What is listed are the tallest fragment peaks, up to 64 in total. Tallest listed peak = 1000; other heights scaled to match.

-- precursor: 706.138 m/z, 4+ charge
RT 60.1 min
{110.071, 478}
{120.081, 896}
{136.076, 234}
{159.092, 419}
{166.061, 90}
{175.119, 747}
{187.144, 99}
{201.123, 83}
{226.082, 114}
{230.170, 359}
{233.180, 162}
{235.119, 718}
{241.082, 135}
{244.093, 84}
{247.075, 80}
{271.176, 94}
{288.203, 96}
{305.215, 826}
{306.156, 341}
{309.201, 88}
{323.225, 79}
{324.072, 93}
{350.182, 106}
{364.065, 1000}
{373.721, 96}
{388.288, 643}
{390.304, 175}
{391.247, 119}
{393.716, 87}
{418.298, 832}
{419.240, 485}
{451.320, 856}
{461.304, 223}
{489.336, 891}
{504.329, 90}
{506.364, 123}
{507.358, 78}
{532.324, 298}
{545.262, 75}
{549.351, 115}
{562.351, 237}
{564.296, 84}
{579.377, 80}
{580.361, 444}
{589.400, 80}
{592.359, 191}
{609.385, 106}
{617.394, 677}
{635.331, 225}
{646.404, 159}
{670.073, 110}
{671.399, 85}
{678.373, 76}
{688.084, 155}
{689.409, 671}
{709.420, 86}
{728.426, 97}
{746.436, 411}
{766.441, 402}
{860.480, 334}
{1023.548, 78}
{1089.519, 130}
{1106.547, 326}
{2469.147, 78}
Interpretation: [TMTpro]-LAQENMDLFK[TMTpro]EQWEK[TMTpro]
Chance of being right: 0.99
Alternatives: none in contention
Molecular formula: C109[13C]21H204N24[15N]6O36S | Theoretical neutral mass: 2820.5302 Da | Matched intensity: 47% | Bond coverage: 11 of 14 | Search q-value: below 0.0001 | Protein match: Catenin alpha-1 (CTNNA1, P35221) | Protein positions: 479-493 | Observed mass: 2820.523 Da | Stretches of unproven order: M6-D7, L8-F9, E11-Q12
Peak identities:
{110.071, 478} ?
{120.081, 896} F immonium
{136.076, 234} ?
{159.092, 419} W immonium
{166.061, 90} ?
{175.119, 747} ?
{187.144, 99} ?
{201.123, 83} ?
{226.082, 114} internal EN-H2O
{230.170, 359} ?
{233.180, 162} ?
{235.119, 718} ?
{241.082, 135} ?
{244.093, 84} internal EN
{247.075, 80} internal MD
{271.176, 94} ?
{288.203, 96} ?
{305.215, 826} intact tag
{306.156, 341} ?
{309.201, 88} ?
{323.225, 79} ?
{324.072, 93} ?
{350.182, 106} ?
{364.065, 1000} ?
{373.721, 96} ?
{388.288, 643} ?
{390.304, 175} a1+
{391.247, 119} ?
{393.716, 87} ?
{418.298, 832} b1+
{419.240, 485} ?
{451.320, 856} y1+
{461.304, 223} ?
{489.336, 891} b2+
{504.329, 90} ?
{506.364, 123} ?
{507.358, 78} ?
{532.324, 298} ?
{545.262, 75} ?
{549.351, 115} ?
{562.351, 237} y2-H2O+
{564.296, 84} ?
{579.377, 80} ?
{580.361, 444} y2+
{589.400, 80} a3+
{592.359, 191} ?
{609.385, 106} ?
{617.394, 677} b3+
{635.331, 225} ?
{646.404, 159} ?
{670.073, 110} ?
{671.399, 85} ?
{678.373, 76} ?
{688.084, 155} ?
{689.409, 671} ?
{709.420, 86} internal FK[TMTpro]E
{728.426, 97} y6++
{746.436, 411} b4+
{766.441, 402} y3+
{860.480, 334} b5+
{1023.548, 78} y5+
{1089.519, 130} b7-NH3+
{1106.547, 326} b7+
{2469.147, 78} ?

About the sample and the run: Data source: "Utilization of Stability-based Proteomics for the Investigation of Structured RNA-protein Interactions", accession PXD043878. The material is from Homo sapiens. The sample: strain: LNCaP; material: nuclear lysate. The proteins had been digested by trypsin. How were the spectra acquired? On Orbitrap Exploris 480, using HCD.